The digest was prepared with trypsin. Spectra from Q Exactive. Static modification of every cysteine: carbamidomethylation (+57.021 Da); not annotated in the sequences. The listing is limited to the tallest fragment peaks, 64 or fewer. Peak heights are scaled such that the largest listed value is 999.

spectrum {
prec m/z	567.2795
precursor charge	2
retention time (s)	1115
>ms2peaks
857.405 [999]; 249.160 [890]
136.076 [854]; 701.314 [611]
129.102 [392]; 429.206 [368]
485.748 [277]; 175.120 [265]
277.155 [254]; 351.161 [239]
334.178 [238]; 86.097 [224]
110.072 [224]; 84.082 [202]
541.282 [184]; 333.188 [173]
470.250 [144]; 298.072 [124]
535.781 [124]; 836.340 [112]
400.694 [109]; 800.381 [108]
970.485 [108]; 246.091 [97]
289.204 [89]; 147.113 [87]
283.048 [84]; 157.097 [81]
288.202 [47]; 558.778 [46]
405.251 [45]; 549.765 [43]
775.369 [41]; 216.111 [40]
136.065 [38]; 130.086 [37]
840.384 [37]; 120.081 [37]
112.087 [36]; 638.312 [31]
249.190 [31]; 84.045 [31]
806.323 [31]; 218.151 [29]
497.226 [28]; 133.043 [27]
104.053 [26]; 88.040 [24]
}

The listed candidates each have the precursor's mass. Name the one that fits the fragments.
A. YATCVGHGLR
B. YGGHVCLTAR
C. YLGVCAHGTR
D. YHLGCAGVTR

Choice C, YLGVCAHGTR. Ion matches (b and y): 4 for A, 3 for B, 14 for C and 3 for D.

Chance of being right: 0.99
Assigned peaks:
86.097 → immonium L/I
110.072 → immonium H
112.087 → immonium R-NH3
129.102 → int(GV-CO)
133.043 → immonium C(cam)
136.076 → immonium Y
157.097 → int(GV)
175.120 → y1
249.160 → a2
277.155 → b2
333.188 → y3
334.178 → b3
351.161 → y6^2
400.694 → y7^2
429.206 → y8^2
470.250 → y4
485.748 → y9^2
541.282 → y5
701.314 → y6
800.381 → y7
840.384 → b8-H2O
857.405 → y8
970.485 → y9